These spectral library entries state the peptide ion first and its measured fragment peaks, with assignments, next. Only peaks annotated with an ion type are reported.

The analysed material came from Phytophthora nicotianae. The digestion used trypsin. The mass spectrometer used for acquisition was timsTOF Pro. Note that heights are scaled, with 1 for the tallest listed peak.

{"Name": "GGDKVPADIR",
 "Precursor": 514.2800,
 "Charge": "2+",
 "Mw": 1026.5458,
 "peakList": {"358.1710": [0.066, "b(4)"], "439.2290": [0.066, "b(5)-H2O"], "457.2440": [0.238, "b(5)"], "554.2920": [0.032, "b(6)"], "571.3200": [0.981, "y(5)"], "670.3880": [0.237, "y(6)"], "740.3560": [0.132, "b(8)"], "913.5050": [0.024, "y(8)"], "1027.5530": [1.000, "precursor"]}}
Match confidence: 99%